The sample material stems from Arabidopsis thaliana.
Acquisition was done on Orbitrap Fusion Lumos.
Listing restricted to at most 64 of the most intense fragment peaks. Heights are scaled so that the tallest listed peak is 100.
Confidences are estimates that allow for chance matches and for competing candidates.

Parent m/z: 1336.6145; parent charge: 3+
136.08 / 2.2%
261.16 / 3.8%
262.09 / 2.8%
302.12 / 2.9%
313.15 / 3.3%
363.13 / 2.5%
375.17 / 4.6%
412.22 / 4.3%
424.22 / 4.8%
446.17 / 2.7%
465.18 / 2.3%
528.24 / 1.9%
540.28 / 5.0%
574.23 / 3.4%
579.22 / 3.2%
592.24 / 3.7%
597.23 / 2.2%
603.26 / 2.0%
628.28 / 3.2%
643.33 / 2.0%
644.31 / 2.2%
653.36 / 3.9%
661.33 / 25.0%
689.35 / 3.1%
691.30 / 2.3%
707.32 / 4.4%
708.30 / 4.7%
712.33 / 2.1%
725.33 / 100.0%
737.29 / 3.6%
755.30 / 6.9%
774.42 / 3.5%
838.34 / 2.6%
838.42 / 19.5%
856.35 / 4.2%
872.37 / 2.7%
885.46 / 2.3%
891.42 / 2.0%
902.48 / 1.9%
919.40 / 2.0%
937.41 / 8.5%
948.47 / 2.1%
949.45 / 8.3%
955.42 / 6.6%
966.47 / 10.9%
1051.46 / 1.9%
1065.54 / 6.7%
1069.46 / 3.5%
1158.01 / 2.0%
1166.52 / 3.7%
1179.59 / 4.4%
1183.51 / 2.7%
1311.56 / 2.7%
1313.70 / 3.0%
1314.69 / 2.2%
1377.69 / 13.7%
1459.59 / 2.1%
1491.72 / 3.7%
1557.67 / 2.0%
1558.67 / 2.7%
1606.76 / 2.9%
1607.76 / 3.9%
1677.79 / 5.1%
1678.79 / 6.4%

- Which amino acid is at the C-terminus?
  K (lysine).

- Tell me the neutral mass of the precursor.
  Evaluating 3 × (m/z − 1.00728) gives 4006.822 Da.

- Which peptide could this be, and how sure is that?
  M[Oxidation]GGTTQYTVNNQM[Oxidation]VNATLM[Oxidation]NIADNPTNVQLPGM[Oxidation]YNK (99%)

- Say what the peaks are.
  136.08: imm Y, 261.16: y2, 262.09: b3, 302.12: int. PGM[Oxidation], 313.15: int. NPT, 363.13: b4, 375.17: int. QM[Oxidation]V, 412.22: int. PTNV, 424.22: y3, 446.17: b5-H2O, 465.18: int. PGM[Oxidation]Y, 528.24: b6-CH4SO, 540.28: int. PTNVQ, 574.23: b6-H2O, 579.22: int. PGM[Oxidation]YN, 592.24: b6, 628.28: y5, 653.36: int. PTNVQL, 661.33: y6-CH4SO, 689.35: y12++, 691.30: b7-CH4SO, 708.30: y6-NH3, 725.33: y6, 737.29: b7-H2O, 755.30: b7, 774.42: y7-CH4SO, 838.34: b8-H2O, 838.42: y7, 856.35: b8, 891.42: b9-CH4SO, 902.48: y8-CH4SO, 937.41: b9-H2O, 949.45: y8-NH3, 955.42: b9, 966.47: y8, 1051.46: b10-H2O, 1065.54: y9, 1069.46: b10, 1179.59: y10, 1183.51: b11, 1311.56: b12, 1377.69: y12, 1491.72: y13, 1557.67: b14, 1558.67: b14 13C, 1606.76: y14, 1607.76: y14 13C, 1677.79: y15, 1678.79: y15 13C

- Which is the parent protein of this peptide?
  Ribulose bisphosphate carboxylase/oxygenase activase, chloroplastic (RCA, P10896), residues 237 to 272.

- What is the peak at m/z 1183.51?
  m/z 1183.51 is assigned as b11, that is, the first 11 residues (MGGTTQYTVNN), charge 1+.